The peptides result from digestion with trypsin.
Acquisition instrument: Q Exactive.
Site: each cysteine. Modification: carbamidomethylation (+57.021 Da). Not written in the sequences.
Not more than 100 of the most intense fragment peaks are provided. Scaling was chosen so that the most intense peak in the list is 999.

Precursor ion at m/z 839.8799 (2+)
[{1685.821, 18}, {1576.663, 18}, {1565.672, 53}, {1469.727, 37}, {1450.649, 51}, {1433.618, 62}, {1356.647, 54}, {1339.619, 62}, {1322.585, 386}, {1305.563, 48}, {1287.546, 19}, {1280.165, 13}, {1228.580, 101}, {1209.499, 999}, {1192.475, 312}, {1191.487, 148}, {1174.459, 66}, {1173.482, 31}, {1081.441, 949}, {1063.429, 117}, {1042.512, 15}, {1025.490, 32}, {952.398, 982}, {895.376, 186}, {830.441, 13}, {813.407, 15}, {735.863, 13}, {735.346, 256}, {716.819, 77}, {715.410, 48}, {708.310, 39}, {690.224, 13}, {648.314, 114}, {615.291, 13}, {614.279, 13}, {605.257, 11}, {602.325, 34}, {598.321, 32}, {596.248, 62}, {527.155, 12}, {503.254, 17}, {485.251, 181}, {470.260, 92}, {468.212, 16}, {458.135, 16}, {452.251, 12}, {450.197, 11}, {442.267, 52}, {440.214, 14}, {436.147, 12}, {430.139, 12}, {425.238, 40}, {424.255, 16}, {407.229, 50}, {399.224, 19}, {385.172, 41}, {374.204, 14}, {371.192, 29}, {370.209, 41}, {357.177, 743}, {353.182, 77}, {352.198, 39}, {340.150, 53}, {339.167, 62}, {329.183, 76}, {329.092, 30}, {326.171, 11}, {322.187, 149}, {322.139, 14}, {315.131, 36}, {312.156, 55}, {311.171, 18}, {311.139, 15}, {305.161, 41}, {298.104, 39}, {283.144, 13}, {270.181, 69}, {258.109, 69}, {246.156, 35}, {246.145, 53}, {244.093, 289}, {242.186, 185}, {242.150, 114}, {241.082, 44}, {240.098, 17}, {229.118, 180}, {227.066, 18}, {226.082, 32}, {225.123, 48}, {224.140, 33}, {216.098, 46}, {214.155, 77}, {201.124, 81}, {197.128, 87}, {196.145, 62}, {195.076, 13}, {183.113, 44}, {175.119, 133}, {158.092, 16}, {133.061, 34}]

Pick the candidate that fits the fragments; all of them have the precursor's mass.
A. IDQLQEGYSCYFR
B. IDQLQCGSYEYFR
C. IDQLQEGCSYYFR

C, i.e. IDQLQEGCSYYFR. The counts of b and y ions that match are 15 for A, 13 for B and 17 for C.

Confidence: 99%
Ions assigned: 175.119: y1, 322.187: y2, 485.251: y3, 648.314: y4, 735.346: y5, 895.376: y6, 952.398: y7, 1081.441: y8, 1209.499: y9, 605.257: y9(2+), 1322.585: y10, 1450.649: y11, 1565.672: y12, 229.118: b2, 357.177: b3, 470.260: b4, 598.321: b5, 158.092: y1-17, 305.161: y2-17, 1063.429: y8-18, 1191.487: y9-18, 1192.475: y9-17, 596.248: y9-18(2+), 1305.563: y10-17, 1433.618: y11-17, 716.819: y11-18(2+), 339.167: b3-18, 340.150: b3-17, 452.251: b4-18, 201.124: a2, 329.183: a3, 442.267: a4, 214.155: int. QL-28, 216.098: int. DQ-28, 240.098: int. QE-18, 242.150: int. QL, 244.093: int. DQ, 258.109: int. QE, 283.144: int. YF-28, 311.139: int. YF, 315.131: int. QEG, 353.182: int. LQE-18, 370.209: int. QLQ, 371.192: int. LQE